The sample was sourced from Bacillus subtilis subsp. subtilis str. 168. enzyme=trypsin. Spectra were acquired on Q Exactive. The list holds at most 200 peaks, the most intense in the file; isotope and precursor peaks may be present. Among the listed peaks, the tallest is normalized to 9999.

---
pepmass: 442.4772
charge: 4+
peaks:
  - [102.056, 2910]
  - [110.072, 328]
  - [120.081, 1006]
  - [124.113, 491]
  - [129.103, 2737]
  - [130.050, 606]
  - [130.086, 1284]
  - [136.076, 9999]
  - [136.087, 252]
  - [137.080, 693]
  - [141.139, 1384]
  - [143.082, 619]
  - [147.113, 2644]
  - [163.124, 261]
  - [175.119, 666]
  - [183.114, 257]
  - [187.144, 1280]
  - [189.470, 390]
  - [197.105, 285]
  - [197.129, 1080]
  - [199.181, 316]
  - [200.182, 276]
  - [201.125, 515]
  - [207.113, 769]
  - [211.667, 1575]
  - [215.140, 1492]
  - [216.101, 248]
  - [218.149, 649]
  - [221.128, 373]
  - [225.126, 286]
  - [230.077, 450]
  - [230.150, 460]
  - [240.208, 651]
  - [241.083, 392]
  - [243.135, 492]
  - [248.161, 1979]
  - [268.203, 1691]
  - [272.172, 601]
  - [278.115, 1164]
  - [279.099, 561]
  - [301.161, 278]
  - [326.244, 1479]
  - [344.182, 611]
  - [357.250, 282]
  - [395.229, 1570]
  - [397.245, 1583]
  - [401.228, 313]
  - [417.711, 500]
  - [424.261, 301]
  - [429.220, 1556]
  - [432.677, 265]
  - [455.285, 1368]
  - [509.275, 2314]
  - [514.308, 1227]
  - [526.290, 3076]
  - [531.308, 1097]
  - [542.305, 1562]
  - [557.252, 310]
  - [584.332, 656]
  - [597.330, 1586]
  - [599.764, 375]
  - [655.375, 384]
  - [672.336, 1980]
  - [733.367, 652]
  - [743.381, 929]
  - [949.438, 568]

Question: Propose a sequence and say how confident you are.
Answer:
1) GRSQIIYDTSDMKPR (0.99)

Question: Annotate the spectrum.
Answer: 136.076 imm(Y), 137.080 imm(Y) 13C, 175.119 y(1), 197.105 b(2)-NH3, 272.172 y(2), 301.161 b(3), 401.228 a(4), 417.711 y(7)^2, 429.220 b(4), 514.308 a(5), 531.308 y(4), 542.305 b(5), 733.367 y(6), 949.438 y(8)

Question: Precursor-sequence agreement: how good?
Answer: m/z (calc) = 442.4768; error = +0.9 ppm.

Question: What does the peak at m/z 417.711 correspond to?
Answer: The signal at m/z 417.711 corresponds to y(7)^2, namely the last 7 residues (TSDMKPR), charge 2+.